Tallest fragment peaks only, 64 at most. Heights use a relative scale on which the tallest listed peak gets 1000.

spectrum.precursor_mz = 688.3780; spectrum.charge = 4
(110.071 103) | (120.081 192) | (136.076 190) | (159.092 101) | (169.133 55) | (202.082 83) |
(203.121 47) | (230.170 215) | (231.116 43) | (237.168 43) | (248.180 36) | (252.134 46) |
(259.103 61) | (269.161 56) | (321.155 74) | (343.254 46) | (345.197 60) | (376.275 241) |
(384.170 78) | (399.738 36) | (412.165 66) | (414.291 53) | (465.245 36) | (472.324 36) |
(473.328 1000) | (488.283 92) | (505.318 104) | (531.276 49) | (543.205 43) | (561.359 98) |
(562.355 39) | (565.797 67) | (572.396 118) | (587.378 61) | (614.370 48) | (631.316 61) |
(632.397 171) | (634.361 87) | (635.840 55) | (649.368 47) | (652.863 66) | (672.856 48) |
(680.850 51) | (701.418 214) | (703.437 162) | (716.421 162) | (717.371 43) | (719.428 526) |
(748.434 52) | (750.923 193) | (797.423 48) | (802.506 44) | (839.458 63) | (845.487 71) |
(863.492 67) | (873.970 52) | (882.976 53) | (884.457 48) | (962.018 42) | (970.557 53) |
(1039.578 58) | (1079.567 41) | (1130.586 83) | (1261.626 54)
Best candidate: NSGMPPGAAAIAVLPVTLDTPMNRK(tmt)
Match confidence: 0.75
Neutral mass: 2749.483 Da
Fragment assignments:
(110.071 103) ? | (120.081 192) ? | (136.076 190) ? | (159.092 101) ? | (169.133 55) ? | (202.082 83) b2 |
(203.121 47) ? | (230.170 215) tag ion | (231.116 43) ? | (237.168 43) ? | (248.180 36) ? | (252.134 46) ? |
(259.103 61) b3 | (269.161 56) ? | (321.155 74) ? | (343.254 46) ? | (345.197 60) ? | (376.275 241) y1 |
(384.170 78) ? | (399.738 36) ? | (412.165 66) ? | (414.291 53) ? | (465.245 36) ? | (472.324 36) ? |
(473.328 1000) ? | (488.283 92) y6^2+ | (505.318 104) ? | (531.276 49) ? | (543.205 43) ? | (561.359 98) ? |
(562.355 39) ? | (565.797 67) ? | (572.396 118) ? | (587.378 61) ? | (614.370 48) ? | (631.316 61) ? |
(632.397 171) ? | (634.361 87) ? | (635.840 55) ? | (649.368 47) ? | (652.863 66) y9^2+ | (672.856 48) ? |
(680.850 51) ? | (701.418 214) ? | (703.437 162) ? | (716.421 162) ? | (717.371 43) ? | (719.428 526) ? |
(748.434 52) ? | (750.923 193) y11^2+ | (797.423 48) ? | (802.506 44) ? | (839.458 63) ? | (845.487 71) ? |
(863.492 67) ? | (873.970 52) ? | (882.976 53) ? | (884.457 48) ? | (962.018 42) ? | (970.557 53) ? |
(1039.578 58) ? | (1079.567 41) ? | (1130.586 83) ? | (1261.626 54) ?

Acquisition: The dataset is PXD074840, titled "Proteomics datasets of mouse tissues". Source organism: Mus musculus. Sample conditions: strain: C57BL/6N; sex: male and female mixed in TMT set. The protease used was trypsin. The fragmentation method was HCD, and the measurements were made on Orbitrap Exploris 240.